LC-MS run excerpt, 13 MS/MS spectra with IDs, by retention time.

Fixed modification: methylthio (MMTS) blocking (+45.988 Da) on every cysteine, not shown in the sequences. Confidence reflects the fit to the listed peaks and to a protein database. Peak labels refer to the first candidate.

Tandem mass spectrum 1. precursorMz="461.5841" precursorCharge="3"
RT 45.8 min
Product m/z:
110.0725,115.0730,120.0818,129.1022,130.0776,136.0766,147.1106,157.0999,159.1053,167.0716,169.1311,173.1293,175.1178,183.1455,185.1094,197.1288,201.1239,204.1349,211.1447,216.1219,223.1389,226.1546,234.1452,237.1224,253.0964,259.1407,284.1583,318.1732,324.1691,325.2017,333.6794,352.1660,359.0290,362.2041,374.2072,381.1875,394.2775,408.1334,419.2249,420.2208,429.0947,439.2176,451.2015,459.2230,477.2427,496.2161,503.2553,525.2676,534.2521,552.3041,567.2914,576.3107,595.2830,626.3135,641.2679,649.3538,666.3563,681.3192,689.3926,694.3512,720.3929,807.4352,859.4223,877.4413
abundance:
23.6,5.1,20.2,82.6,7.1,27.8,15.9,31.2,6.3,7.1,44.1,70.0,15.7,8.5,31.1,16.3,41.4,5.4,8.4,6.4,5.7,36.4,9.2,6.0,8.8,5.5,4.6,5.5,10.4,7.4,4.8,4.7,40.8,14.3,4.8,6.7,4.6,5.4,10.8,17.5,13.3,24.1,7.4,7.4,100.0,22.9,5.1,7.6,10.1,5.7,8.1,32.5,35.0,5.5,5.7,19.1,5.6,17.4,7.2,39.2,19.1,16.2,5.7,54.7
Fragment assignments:
imm. H 110.0725
y1 175.1178
y2-NH3 259.1407
b4 381.1875
y4 420.2208
y5 477.2427
b5 496.2161
a6 567.2914
y6 576.3107
b6 595.2830
a7 666.3563
y7 689.3926
b7 694.3512
b8 807.4352
Peptide candidates: {"SGVHDVVLVGGSTR": "99%"}
Molecular formula: C58H99N19O20 | Neutral mass: 1381.730 Da

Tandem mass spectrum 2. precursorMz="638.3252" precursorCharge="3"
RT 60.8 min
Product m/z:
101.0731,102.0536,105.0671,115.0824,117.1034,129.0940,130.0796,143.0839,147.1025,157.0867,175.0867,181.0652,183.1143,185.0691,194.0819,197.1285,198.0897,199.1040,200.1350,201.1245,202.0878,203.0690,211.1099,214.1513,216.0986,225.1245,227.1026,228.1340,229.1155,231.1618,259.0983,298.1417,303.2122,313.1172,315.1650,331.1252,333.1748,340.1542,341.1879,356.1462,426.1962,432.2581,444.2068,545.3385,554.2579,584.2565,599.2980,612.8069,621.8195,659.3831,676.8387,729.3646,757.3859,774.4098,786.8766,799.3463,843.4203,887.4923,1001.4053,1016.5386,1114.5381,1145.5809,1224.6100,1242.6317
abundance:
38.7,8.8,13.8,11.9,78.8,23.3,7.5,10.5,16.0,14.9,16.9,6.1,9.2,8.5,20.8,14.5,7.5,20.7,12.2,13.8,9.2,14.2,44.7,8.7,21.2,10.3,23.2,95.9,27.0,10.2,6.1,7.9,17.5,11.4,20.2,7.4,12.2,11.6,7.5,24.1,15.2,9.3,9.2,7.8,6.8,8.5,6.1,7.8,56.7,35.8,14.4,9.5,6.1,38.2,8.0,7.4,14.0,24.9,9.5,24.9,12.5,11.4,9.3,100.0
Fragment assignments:
imm. E 102.0536
b2-NH3 211.1099
internal SQ 216.0986
internal PE 227.1026
b2 228.1340
y2 303.2122
internal DSQ 331.1252
internal PEE 356.1462
y3 432.2581
internal QLDS 444.2068
y4 545.3385
internal PEEID 584.2565
y10 2+ 621.8195
y5 659.3831
y11-H2O 2+ 676.8387
y12 2+ 729.3646
y6-NH3 757.3859
y6 774.4098
y13 2+ 786.8766
y14 2+ 843.4203
y7 887.4923
y8 1016.5386
y9 1145.5809
y10-H2O 1224.6100
y10 1242.6317
Peptide candidates: {"VQLDSQPEEIDNLERK": "99%"}
Molecular formula: C80H133N23O31 | Neutral mass: 1911.954 Da

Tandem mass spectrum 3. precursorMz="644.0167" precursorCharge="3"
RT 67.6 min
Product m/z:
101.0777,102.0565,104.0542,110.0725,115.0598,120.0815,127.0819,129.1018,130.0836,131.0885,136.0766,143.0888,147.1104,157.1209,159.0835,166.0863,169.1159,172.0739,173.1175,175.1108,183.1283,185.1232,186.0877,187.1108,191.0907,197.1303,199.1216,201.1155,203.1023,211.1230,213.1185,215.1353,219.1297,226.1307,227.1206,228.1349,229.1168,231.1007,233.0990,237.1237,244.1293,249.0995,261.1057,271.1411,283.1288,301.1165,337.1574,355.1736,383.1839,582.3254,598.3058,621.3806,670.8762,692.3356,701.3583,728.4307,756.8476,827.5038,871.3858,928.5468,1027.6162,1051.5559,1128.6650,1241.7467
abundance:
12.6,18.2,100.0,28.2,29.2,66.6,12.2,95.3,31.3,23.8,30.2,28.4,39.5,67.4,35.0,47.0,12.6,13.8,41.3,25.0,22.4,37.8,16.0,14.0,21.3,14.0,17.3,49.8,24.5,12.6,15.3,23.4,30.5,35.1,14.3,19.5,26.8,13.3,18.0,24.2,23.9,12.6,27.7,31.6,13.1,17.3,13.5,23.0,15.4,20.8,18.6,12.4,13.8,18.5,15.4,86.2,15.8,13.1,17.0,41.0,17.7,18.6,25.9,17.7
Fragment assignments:
imm. E 102.0565
imm. M 104.0542
y1-H2O 129.1018
y1 147.1104
internal NGV 271.1411
internal ENG 301.1165
internal PKEQV 582.3254
y11 2+ 621.3806
y6 728.4307
y7 827.5038
y8 928.5468
y9 1027.6162
y10 1128.6650
y11 1241.7467
Peptide candidates: {"ASMENGVLTVTVPKEQVK": "90%"}
Molecular formula: C83H144N22O28S | Neutral mass: 1929.028 Da

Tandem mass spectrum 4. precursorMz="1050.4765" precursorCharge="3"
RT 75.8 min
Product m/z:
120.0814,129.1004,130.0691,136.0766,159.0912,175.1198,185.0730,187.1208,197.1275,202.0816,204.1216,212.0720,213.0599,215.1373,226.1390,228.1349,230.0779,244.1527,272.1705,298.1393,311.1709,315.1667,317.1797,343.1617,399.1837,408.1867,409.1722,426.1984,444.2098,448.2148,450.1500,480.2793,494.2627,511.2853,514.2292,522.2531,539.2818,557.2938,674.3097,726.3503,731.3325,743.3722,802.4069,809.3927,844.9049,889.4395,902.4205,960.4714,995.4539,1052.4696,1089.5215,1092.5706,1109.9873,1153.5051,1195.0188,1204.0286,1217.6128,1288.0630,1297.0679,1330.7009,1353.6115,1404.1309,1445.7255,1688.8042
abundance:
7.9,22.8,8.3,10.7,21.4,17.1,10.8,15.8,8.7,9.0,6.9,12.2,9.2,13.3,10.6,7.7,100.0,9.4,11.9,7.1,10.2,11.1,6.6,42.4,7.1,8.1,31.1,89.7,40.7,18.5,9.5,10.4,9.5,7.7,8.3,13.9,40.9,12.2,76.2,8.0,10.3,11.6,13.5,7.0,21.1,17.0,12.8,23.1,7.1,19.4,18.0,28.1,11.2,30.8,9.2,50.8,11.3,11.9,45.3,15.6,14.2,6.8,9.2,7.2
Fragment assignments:
imm. W 159.0912
y1 175.1198
internal LT-H2O 197.1275
a2 202.0816
internal LT 215.1373
internal NL 228.1349
b2 230.0779
a3 315.1667
b3 343.1617
b4-H2O 426.1984
b4 444.2098
y4 448.2148
b5-H2O 539.2818
b5 557.2938
y6 674.3097
b6-NH3 726.3503
b6 743.3722
y7 802.4069
y15 2+ 809.3927
y16 2+ 844.9049
y8 889.4395
y17 2+ 902.4205
y9 960.4714
y19 2+ 995.4539
y20 2+ 1052.4696
y10 1089.5215
y21 2+ 1109.9873
y22 2+ 1153.5051
y23-H2O 2+ 1195.0188
y23 2+ 1204.0286
y11 1217.6128
y24-H2O 2+ 1288.0630
y24 2+ 1297.0679
y12 1330.7009
y25 2+ 1353.6115
y26 2+ 1404.1309
y13 1445.7255
y16 1688.8042
Peptide candidates: {"DNLTLWTSDNADDAGDDIKEASKPESGER": "99%"}
Molecular formula: C129H201N37O55 | Neutral mass: 3148.408 Da

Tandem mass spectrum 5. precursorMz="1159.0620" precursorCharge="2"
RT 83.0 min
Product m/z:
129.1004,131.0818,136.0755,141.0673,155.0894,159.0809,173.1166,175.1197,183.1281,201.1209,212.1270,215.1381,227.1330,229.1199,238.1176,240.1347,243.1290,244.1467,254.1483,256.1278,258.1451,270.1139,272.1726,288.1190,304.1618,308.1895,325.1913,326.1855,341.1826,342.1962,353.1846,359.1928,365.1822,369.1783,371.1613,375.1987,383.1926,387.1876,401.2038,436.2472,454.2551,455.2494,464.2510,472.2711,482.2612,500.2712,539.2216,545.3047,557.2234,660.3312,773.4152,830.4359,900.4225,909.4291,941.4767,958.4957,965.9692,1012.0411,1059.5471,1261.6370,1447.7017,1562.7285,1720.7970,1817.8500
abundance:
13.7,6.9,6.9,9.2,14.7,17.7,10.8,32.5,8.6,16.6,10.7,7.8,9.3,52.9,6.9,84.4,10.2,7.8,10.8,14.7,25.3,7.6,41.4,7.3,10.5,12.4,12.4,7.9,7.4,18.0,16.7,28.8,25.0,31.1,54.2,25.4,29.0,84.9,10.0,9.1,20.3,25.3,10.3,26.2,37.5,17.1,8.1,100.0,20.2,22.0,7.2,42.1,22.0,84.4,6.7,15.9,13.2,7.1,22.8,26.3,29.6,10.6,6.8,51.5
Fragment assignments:
a2 131.0818
b2-H2O 141.0673
y1 175.1197
internal VE 229.1199
internal PGT-H2O 238.1176
b3-H2O 240.1347
internal PGT 256.1278
b3 258.1451
internal GET 288.1190
y2 304.1618
a4 359.1928
b4-H2O 369.1783
y3 375.1987
b4 387.1876
b5-H2O 482.2612
b5 500.2712
y5 545.3047
internal PGTDGE 557.2234
y6 660.3312
y7 773.4152
y8 830.4359
y18-H2O 2+ 900.4225
y18 2+ 909.4291
y9-NH3 941.4767
y9 958.4957
y19 2+ 965.9692
y10 1059.5471
y12 1261.6370
y14 1447.7017
y15 1562.7285
y17 1720.7970
y18 1817.8500
Peptide candidates: {"GTVELPGTDGETTTQGLDGLAER": "99%"}
Molecular formula: C95H157N27O40 | Neutral mass: 2316.109 Da

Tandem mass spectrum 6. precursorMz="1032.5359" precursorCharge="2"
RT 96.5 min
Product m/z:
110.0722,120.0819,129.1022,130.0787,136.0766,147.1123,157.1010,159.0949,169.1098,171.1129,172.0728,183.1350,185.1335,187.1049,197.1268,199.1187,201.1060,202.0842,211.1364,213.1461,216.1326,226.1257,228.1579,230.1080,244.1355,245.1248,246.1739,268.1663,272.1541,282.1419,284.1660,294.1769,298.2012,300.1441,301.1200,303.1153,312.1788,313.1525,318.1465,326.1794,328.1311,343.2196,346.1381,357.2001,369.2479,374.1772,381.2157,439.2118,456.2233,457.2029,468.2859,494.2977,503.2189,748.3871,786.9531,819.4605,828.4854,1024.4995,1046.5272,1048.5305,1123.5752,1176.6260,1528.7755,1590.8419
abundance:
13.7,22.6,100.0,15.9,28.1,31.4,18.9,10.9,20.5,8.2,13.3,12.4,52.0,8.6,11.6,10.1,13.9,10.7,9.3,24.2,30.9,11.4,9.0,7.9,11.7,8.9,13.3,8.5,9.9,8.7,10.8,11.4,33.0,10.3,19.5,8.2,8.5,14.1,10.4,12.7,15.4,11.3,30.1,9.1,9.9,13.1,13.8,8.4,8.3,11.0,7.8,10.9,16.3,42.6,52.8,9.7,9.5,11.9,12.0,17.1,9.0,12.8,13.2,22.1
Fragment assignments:
imm. F 120.0819
y1-H2O 129.1022
y1 147.1123
b4-H2O 328.1311
b4 346.1381
b5-H2O 456.2233
b5-NH3 457.2029
y6 748.3871
y8 1024.4995
y9 1123.5752
y14 1590.8419
Peptide candidates: {"GSNSKPLTGVVFEPFEEVK": "90%"}
Molecular formula: C94H146N22O30 | Neutral mass: 2063.057 Da

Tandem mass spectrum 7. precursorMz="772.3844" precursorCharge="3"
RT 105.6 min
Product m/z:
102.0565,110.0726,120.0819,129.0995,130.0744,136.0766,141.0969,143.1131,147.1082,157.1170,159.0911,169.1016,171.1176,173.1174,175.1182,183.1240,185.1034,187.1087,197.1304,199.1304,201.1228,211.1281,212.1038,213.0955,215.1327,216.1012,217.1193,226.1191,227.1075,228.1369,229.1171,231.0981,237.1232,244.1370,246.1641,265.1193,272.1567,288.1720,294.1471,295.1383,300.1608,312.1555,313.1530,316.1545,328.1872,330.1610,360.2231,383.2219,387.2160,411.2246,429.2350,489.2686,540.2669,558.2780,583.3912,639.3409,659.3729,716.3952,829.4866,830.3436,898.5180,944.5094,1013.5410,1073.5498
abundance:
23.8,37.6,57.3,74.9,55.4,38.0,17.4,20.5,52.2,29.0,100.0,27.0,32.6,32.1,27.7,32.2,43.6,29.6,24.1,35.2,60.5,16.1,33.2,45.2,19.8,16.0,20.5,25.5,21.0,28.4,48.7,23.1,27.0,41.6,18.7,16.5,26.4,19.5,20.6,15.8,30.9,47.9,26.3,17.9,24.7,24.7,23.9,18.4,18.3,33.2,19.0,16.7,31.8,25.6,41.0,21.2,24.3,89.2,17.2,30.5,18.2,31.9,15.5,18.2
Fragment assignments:
a1 102.0565
imm. W 159.0911
internal IGG 228.1369
b2 231.0981
internal PNT-H2O 295.1383
b3-H2O 312.1555
internal PNT 313.1530
internal VVE 328.1872
y3 360.2231
b4-H2O 411.2246
b4 429.2350
y4 489.2686
b5-H2O 540.2669
b5 558.2780
b6-H2O 639.3409
y6 659.3729
y7 716.3952
y8 829.4866
y9 944.5094
y10 1073.5498
Peptide candidates: {"ETVVEVPNTSWEDIGGLENVK": "99%"}
Molecular formula: C101H159N25O37 | Neutral mass: 2314.131 Da

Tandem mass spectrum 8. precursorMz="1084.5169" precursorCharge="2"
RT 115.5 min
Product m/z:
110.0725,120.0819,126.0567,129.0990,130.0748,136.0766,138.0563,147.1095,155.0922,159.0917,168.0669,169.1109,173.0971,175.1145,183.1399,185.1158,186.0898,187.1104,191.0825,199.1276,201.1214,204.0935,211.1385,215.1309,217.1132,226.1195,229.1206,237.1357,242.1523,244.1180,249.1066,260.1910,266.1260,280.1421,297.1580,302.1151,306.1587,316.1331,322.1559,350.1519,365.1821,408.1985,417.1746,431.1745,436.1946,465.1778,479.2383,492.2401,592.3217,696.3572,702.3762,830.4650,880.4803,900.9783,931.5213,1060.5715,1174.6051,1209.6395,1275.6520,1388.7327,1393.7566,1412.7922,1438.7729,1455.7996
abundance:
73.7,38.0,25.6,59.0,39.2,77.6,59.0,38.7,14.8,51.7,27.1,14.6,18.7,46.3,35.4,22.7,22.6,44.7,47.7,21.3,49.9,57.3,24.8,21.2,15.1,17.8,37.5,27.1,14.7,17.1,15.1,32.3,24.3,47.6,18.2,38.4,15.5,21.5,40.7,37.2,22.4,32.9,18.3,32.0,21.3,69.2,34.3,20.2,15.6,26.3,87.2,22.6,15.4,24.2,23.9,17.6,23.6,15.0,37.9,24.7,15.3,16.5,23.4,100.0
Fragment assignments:
imm. Y 136.0766
imm. W 159.0917
y2 306.1587
a2 322.1559
b2 350.1519
b3 465.1778
y3 492.2401
y5 702.3762
y6 830.4650
y7 931.5213
y8 1060.5715
y9 1174.6051
y10 1275.6520
y11 1388.7327
Peptide candidates: {"YWDWELTNETKPIWMR": "99%"}
Molecular formula: C102H142N24O27S | Neutral mass: 2167.019 Da

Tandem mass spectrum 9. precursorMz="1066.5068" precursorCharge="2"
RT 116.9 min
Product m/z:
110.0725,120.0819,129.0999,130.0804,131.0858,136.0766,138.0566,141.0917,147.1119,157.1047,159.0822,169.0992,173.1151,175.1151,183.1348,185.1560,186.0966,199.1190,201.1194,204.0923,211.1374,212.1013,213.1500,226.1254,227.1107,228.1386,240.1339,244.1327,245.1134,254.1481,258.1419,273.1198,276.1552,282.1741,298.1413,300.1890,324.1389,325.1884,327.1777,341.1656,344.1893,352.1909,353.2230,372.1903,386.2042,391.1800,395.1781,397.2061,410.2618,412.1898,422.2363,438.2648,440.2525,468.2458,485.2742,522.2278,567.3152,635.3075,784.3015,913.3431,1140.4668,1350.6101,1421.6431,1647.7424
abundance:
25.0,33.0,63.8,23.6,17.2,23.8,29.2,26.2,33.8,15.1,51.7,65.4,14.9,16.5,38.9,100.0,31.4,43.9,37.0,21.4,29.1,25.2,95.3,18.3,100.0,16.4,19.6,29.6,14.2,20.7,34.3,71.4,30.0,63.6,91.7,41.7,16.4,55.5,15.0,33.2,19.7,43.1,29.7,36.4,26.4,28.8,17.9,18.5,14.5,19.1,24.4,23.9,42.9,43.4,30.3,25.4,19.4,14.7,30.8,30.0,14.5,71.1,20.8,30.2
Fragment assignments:
y1 147.1119
y2-H2O 258.1419
internal SAN 273.1198
y2 276.1552
internal PEA 298.1413
b3 300.1890
internal PLN 325.1884
b4-H2O 353.2230
internal LSAN 386.2042
y3 391.1800
b5-NH3 468.2458
b5 485.2742
y4 522.2278
internal PLNIE 567.3152
y5 635.3075
y6 784.3015
y7 913.3431
y9 1140.4668
y11 1350.6101
y12 1421.6431
y14 1647.7424
Peptide candidates: {"VLSANPEAPLNIECLMDEK": "99%"}
Molecular formula: C90H150N22O31S3 | Neutral mass: 2130.999 Da

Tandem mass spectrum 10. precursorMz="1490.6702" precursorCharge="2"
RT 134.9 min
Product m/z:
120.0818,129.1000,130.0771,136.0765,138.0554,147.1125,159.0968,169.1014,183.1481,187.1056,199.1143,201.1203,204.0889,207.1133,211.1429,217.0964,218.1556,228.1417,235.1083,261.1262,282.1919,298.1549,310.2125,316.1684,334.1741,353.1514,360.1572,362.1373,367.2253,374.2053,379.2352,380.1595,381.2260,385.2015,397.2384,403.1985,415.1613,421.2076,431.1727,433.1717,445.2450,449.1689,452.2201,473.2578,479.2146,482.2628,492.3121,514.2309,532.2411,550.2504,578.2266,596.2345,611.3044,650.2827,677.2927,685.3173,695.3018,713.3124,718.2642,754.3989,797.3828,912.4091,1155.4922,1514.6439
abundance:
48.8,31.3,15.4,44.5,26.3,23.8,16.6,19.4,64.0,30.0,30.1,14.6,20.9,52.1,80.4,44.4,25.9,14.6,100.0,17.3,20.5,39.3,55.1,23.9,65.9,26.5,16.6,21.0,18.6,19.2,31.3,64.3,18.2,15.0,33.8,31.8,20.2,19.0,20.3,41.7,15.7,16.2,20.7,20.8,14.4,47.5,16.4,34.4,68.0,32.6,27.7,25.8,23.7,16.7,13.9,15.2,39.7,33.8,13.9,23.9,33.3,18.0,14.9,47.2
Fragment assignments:
imm. F 120.0818
imm. Y 136.0765
y1 147.1125
internal PI-CO 183.1481
internal VS 187.1056
y2-NH3 201.1203
a2 207.1133
internal PI 211.1429
b2-H2O 217.0964
b2 235.1083
internal PIV 310.2125
b3-H2O 316.1684
b3 334.1741
internal DPF 360.1572
internal YPI 374.2053
b4-H2O 403.1985
b4 421.2076
internal VSEY 479.2146
y4 482.2628
b5-H2O 532.2411
b5 550.2504
y5 611.3044
a6 685.3173
b6-H2O 695.3018
b6 713.3124
internal PFDQDD 718.2642
y6 797.3828
y7 912.4091
y9 1155.4922
y12 1514.6439
Peptide candidates: {"SFVSEYPIVSIEDPFDQDDWETYAK": "99%"}
Molecular formula: C137H190N28O47 | Neutral mass: 2979.326 Da

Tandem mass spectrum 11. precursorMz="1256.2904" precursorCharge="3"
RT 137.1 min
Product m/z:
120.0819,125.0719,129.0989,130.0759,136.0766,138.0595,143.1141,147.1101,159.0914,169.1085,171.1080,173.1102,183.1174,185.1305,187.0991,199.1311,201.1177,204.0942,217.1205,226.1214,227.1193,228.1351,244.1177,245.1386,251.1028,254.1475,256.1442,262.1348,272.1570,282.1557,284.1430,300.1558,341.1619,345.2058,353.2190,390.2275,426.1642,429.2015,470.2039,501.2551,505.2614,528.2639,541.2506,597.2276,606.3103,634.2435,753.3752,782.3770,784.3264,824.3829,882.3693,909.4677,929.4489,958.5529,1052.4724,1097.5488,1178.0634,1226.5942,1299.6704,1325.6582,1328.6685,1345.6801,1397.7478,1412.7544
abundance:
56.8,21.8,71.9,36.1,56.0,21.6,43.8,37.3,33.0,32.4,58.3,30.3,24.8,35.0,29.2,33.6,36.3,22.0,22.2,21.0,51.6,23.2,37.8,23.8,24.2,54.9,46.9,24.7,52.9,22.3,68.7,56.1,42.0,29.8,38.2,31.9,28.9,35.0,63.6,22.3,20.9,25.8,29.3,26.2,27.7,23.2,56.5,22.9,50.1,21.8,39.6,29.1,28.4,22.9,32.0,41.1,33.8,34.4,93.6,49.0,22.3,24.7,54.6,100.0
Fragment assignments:
imm. F 120.0819
y1 147.1101
imm. W 159.0914
b3-H2O 254.1475
y2 262.1348
b3 272.1570
internal PWG 341.1619
b4-H2O 353.2190
internal PWGE 470.2039
y4 505.2614
y5 606.3103
y6 753.3752
y8 909.4677
b9 958.5529
y10 1097.5488
y22 2+ 1178.0634
y11 1226.5942
b12 1299.6704
y12 1325.6582
b13 1412.7544
Peptide candidates: {"AVTVFGIRNPEDIPWGEAGADFVVESTGVFTDKDK": "90%"}
Molecular formula: C170H256N42O55 | Neutral mass: 3765.849 Da

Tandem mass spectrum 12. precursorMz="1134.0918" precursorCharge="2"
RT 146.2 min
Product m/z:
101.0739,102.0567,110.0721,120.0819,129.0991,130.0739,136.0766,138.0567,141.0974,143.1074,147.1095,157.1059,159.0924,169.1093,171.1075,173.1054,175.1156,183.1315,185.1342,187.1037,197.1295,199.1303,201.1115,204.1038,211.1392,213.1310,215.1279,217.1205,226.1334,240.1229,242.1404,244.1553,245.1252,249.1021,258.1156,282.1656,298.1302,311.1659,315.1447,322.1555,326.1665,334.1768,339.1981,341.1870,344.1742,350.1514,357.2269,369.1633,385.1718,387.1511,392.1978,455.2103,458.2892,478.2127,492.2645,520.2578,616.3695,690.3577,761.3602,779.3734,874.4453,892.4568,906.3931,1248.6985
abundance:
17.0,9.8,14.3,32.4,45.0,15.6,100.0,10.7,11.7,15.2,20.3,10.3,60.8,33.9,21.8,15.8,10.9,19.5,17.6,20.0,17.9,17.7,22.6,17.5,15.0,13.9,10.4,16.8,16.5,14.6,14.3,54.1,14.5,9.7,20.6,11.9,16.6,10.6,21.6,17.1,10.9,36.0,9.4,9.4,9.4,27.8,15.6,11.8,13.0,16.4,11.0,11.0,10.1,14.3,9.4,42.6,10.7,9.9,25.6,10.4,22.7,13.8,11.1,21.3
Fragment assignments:
imm. F 120.0819
imm. Y 136.0766
imm. W 159.0924
b3 334.1768
internal QEE 387.1511
internal PFF 392.1978
y4 458.2892
internal YWQ 478.2127
a4 492.2645
b4 520.2578
y6 616.3695
b7 906.3931
y11 1248.6985
Peptide candidates: {"GIYWQEEIIPFFQSATLPK": "90%"}
Molecular formula: C110H159N23O29 | Neutral mass: 2266.169 Da

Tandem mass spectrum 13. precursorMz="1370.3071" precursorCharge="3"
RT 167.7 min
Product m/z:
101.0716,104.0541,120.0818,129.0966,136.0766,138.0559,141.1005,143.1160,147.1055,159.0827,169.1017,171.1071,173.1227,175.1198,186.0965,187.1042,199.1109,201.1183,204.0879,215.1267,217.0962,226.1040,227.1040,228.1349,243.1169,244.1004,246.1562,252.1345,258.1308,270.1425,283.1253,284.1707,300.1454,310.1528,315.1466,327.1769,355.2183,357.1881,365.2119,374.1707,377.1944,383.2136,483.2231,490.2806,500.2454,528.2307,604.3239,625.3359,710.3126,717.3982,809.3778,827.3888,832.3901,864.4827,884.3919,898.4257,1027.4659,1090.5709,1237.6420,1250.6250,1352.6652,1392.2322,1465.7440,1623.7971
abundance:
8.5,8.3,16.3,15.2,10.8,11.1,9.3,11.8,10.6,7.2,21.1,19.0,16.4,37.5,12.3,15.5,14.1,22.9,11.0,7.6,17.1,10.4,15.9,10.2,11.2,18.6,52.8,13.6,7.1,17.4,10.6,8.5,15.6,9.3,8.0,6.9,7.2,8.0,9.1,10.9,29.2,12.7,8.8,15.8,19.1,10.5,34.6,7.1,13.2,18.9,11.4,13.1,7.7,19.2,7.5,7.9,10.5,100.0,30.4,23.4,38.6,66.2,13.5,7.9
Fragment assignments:
imm. Q 101.0716
imm. M 104.0541
imm. F 120.0818
y1 175.1198
internal PE 227.1040
internal LN 228.1349
y2 246.1562
internal FPE 374.1707
y3 377.1944
b5-NH3 483.2231
y4 490.2806
b5 500.2454
internal PTEAE 528.2307
y5 604.3239
y6 717.3982
b8-H2O 809.3778
b8 827.3888
y7 864.4827
b9 898.4257
b10 1027.4659
y9 1090.5709
y10 1237.6420
y11 1352.6652
y12 1465.7440
Peptide candidates: {"SLGQNPTEAELQDMISEVDADQNGTIDFPEFLNLMAR": "90%"}
Molecular formula: C175H274N46O64S2 | Neutral mass: 4107.899 Da

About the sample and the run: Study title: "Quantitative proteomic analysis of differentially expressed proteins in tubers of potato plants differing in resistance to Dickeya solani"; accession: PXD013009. Organism of origin: Solanum tuberosum. Recorded for this sample: material: tuber tissue. The peptides come from proteins digested with trypsin. What were the spectra measured on? Q Exactive.